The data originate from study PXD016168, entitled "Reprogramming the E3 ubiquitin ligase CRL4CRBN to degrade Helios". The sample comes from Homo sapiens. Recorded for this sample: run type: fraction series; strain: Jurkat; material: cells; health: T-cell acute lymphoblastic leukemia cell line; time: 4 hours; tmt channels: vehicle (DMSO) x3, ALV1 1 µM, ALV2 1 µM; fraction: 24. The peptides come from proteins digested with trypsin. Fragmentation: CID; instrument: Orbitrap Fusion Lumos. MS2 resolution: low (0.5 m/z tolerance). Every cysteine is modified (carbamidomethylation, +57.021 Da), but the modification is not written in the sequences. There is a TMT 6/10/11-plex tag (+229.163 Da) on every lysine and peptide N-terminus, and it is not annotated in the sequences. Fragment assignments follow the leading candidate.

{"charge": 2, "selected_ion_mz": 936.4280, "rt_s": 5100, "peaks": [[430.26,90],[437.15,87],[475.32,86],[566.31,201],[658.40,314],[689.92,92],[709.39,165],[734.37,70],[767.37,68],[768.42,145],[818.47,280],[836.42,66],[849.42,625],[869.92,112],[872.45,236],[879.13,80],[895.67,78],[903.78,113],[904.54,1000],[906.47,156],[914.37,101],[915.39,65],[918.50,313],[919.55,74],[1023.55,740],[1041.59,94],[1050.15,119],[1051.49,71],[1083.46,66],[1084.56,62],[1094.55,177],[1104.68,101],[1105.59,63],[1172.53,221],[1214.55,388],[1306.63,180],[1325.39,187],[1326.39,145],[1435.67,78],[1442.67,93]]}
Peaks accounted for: 437.15 -> y3 | 566.31 -> y4 | 849.42 -> y7 | 1051.49 -> y9 | 1214.55 -> y10 | 1442.67 -> y12 | 430.26 -> b2 | 658.40 -> b4 | 1023.55 -> b7 | 1094.55 -> b8 | 1306.63 -> b10 | 1435.67 -> b11 | 869.92 -> b13++
Potential peptides:
1. AEIDYSDAPDEFRD, secure, 99%
Monoisotopic mass: 1870.8424 Da; Precursor mass error: -0.5 ppm; Explained intensity: 43%; Cleavages seen: 8 of 13; Protein: Ubiquitin conjugation factor E4 B (UBE4B, O95155); Organism: Homo sapiens; Precursor neutral mass: 1870.841 Da; Cleavage: one end was not made by the enzyme; Order taken from the database: A1-E2, I3-D4, S6-D7, P9-D10, F12-R13